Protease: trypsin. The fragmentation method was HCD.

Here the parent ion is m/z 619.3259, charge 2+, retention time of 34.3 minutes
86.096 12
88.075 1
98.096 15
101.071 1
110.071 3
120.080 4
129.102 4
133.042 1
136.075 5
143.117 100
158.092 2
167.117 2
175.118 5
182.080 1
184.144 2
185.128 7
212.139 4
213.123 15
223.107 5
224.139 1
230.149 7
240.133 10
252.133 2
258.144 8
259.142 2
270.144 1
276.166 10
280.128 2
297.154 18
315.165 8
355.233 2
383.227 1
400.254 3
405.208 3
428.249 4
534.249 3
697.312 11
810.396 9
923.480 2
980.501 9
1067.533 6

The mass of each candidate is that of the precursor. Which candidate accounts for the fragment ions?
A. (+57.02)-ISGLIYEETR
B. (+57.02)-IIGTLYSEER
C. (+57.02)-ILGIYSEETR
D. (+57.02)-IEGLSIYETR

Best fit: A

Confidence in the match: 85%
Labelled peaks:
ion	m/z
a1	143.117
b3-H2O	297.154
imm. L/I	86.096
y5	697.312
b2-H2O	240.133
y2	276.166
y6	810.396
y8	980.501
b3	315.165
b2	258.144
a2	230.149
y9	1067.533
y1	175.118
imm. Y	136.075
b4	428.249
y3	405.208
a4	400.254
y4	534.249
y7	923.480
y1-NH3	158.092
y2-NH3	259.142